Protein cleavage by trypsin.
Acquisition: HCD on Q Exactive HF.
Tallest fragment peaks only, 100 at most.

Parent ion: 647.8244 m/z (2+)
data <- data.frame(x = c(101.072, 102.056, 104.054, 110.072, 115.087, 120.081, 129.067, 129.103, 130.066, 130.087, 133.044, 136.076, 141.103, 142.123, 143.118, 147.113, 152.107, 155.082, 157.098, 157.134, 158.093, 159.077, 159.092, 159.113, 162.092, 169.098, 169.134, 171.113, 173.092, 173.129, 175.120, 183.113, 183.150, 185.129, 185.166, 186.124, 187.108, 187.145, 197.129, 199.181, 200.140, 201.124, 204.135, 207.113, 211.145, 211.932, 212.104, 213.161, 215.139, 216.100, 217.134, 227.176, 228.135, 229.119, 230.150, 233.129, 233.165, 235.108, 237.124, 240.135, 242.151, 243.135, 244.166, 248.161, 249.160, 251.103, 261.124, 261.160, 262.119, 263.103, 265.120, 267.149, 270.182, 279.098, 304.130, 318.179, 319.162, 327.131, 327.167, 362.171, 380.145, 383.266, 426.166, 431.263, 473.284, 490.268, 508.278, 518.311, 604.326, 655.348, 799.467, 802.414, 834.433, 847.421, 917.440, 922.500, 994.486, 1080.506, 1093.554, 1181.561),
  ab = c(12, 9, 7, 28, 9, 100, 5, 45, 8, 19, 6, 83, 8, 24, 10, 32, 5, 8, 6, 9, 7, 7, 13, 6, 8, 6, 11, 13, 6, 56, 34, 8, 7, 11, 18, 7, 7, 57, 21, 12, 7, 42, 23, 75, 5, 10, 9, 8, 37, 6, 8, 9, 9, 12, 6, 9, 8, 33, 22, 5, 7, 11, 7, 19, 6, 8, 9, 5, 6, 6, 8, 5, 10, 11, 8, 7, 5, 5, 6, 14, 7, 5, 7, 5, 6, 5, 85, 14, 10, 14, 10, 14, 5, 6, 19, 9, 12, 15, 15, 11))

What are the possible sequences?
1) ITYDFFPYTK [high]

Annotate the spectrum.
147.113 y1 | 248.161 y2 | 508.278 y4 | 655.348 y5 | 802.414 y6 | 917.440 y7 | 1080.506 y8 | 1181.561 y9 | 215.139 b2 | 129.103 y1-H2O | 130.087 y1-NH3 | 230.150 y2-H2O | 490.268 y4-H2O | 197.129 b2-H2O | 187.145 a2 | 362.171 PYT internal | 380.145 TYD internal | 426.166 YDF internal | 120.081 imm. F | 136.076 imm. Y

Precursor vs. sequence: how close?
Using the theoretical m/z of 647.8213, one obtains an error of +4.7 ppm.

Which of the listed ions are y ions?
y1, y2, y4, y5, y6, y7, y8 and y9.